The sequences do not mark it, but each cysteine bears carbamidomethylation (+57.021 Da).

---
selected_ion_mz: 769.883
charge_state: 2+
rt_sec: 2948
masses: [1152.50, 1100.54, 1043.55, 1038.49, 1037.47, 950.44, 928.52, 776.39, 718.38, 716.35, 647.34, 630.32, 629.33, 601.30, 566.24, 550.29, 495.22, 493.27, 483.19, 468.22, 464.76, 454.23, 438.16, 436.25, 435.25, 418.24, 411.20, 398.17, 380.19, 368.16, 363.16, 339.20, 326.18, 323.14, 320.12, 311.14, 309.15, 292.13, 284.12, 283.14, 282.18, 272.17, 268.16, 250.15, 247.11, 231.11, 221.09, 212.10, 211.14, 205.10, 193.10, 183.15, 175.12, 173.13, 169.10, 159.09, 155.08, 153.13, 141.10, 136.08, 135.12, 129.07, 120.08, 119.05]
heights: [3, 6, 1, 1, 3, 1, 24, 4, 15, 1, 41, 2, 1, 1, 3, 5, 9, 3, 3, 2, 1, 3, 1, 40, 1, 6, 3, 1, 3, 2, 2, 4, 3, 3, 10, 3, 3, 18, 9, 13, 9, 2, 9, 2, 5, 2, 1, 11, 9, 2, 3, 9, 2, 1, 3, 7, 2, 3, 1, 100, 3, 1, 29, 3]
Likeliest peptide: AGYFGDPLAPNPADK[Label:13C(6)] (prob. 0.99)
Modifications: a heavy SILAC label on K15
Molecular formula: C64[13C]6H101N17O22
Ion assignments: imm. Y (136.08), y6 (647.34), y4 (436.25), imm. F (120.08), y9 (928.52), b3 (292.13), y7 (718.38), int. YF-CO (283.14), int. PN (212.10), int. FGD (320.12), int. PLA (282.18), y2 (268.16), int. PL (211.14), int. PL-CO (183.15), int. PNPAD (495.22), int. PAD (284.12), y4-H2O (418.24), y5 (550.29), y3 (339.20), int. GY-CO (193.10), int. YFGD (483.19), int. APNP (380.19), y1 (153.13), int. AP (169.10), int. YF (311.14), y1-H2O (135.12), int. PNP (309.15), int. PLAPN (493.27), int. FG (205.10), y6-NH3 (630.32), int. GYF (368.16), y2-H2O (250.15), y6-H2O (629.33), y9++ (464.76), b2 (129.07), y10 (1043.55), int. AP-CO (141.10), int. GY (221.09), int. NPAD (398.17)

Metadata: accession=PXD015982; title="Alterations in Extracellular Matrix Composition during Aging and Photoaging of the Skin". Source species: Homo sapiens. Recorded for this sample: material: skin, forearm (sun-exposed); extract: cellular fraction (NaCl/CHAPS). Enzyme: trypsin. Data acquired on LTQ Orbitrap Velos.